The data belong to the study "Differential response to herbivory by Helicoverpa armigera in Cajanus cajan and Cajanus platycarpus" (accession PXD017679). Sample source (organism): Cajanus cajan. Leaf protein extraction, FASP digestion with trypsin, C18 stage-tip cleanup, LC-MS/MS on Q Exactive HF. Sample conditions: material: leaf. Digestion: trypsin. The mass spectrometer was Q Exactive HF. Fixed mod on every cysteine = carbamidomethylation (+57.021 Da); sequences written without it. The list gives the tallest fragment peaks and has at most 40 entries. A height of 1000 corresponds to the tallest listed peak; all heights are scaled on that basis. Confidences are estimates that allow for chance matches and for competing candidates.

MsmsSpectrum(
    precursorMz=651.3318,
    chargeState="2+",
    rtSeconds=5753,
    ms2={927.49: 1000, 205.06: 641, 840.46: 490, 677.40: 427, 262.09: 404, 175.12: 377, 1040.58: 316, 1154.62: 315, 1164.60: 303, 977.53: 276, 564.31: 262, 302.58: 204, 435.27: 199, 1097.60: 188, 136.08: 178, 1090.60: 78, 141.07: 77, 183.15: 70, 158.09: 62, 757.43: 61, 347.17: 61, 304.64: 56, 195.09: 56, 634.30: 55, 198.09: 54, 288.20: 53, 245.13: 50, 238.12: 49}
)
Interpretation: M[+15.9949]GGLSYLEFLR
P(correct): 0.99
Also possible: none
PTMs: oxidation on M1
Calculated monoisotopic mass: 1300.6486 Da
Precursor mass error: +0.4 ppm
Matched intensity: 79%
Cleavages seen: 10 of 10
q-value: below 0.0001
Order not fixed by the main ion series: none
Ion assignments: 175.12 -> y1 +R, 288.20 -> y2 +L, 435.27 -> y3 +F, 564.31 -> y4 +E, 677.40 -> y5 +L, 840.46 -> y6 +Y, 927.49 -> y7 +S, 1040.58 -> y8 +L, 1097.60 -> y9 +G, 1154.62 -> y10 +G, 205.06 -> b2 +M[+15.9949]G, 262.09 -> b3 +G, 158.09 -> y1-NH3, 141.07 -> b2-CH4SO, 198.09 -> b3-CH4SO, 136.08 -> immonium Y